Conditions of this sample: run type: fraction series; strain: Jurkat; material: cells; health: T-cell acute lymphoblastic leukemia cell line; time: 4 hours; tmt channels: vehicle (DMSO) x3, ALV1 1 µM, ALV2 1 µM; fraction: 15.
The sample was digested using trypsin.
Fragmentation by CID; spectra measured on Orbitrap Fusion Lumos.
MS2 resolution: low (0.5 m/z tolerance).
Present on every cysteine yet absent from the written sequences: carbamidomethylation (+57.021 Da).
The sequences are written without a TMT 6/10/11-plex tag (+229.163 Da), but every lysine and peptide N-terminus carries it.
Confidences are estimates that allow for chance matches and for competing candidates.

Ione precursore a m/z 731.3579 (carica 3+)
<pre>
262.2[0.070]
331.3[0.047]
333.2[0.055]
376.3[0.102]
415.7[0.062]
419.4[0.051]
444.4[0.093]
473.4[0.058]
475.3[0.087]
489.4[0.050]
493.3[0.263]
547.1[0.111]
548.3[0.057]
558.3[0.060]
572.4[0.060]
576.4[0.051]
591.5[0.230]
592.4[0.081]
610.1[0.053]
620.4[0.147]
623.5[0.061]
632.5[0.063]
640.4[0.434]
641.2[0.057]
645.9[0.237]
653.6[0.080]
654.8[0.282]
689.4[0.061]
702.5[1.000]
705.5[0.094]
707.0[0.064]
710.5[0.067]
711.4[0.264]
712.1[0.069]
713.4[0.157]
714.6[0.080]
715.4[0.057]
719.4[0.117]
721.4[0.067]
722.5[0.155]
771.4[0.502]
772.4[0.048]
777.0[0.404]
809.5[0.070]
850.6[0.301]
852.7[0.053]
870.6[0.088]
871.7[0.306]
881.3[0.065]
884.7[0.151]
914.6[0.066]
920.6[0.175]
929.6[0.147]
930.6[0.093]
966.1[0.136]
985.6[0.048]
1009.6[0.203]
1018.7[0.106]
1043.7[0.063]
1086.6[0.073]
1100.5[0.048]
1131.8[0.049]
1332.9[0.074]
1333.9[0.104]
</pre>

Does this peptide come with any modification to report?
No modifications to list.

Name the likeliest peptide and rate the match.
SSDTLPVYDTLMFCASR
How sure: 0.99

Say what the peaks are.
[(262.2, "y2 +SR"), (333.2, "y3 +A"), (493.3, "y4 +C"), (640.4, "y5 +F"), (771.4, "y6 +M"), (884.7, "y7 +L"), (985.6, "y8 +T"), (1100.5, "y9 +D"), (632.5, "y10 2+ +Y"), (620.4, "b4"), (929.6, "b7 +LPV"), (547.1, "b8 2+ +Y"), (654.8, "b10 2+ +DT"), (711.4, "b11 2+ +L"), (777.0, "b12 2+ +M"), (850.6, "b13 2+ +F"), (966.1, "b15 2+ +CA"), (1009.6, "b16 2+ +S"), (475.3, "y4-H2O"), (721.4, "y12-H2O 2+"), (645.9, "b10-H2O 2+"), (702.5, "b11-H2O 2+"), (376.3, "a2"), (705.5, "a5"), (641.2, "y5 M+1"), (772.4, "y6 M+1")]

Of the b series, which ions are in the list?
b4, b7, b8, b10, b11, b12, b13, b15 and b16.

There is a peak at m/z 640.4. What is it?
That peak, m/z 640.4, is y5: the last 5 residues (FCASR), charge 1+.

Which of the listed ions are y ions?
y2, y3, y4, y5, y6, y7, y8, y9 and y10.

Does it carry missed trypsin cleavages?
None were missed.